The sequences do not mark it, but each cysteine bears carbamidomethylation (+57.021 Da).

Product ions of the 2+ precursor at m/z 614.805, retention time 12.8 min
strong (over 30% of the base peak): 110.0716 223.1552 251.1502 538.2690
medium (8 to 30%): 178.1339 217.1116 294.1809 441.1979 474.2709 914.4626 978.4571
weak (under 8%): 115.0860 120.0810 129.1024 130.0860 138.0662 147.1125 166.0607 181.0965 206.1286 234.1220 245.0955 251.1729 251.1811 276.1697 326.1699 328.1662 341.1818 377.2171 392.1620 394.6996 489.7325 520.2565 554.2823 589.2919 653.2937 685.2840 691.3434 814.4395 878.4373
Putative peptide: HLPK(succ)DPM(ox)FK
Estimated probability: 0.99
Other contenders: none
Modifications: succinylation on K4 and oxidation on M7
Molecular formula: C56H85N13O16S
Cleavages seen: 6 of 8
Precursor neutral mass: 1227.595 Da
Matched peaks:
Imm-H	110.0716
Imm-F	120.0810
y1-H2O	129.1024
y1-NH3	130.0860
y1	147.1125
a2	223.1552
internal-PM(ox)	245.0955
b2	251.1502
y2-H2O	276.1697
y2	294.1809
internal-PK(succ)	326.1699
y3-CH4SO	377.2171
internal-PM(ox)F	392.1620
b6^2+	394.6996
internal-PK(succ)D	441.1979
y4-CH4SO	474.2709
y7^2+	489.7325
y4-H2O	520.2565
y4	538.2690
internal-LPK(succ)D	554.2823
y5	653.2937
internal-PK(succ)DPM(ox)	685.2840
b5	691.3434
y7-CH4SO	914.4626
y7	978.4571

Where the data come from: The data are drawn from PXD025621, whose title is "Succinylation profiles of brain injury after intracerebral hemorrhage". Material from Mus musculus was analysed. Protease for the digest: trypsin. Fragment spectra were generated by HCD and measured on Q Exactive HF.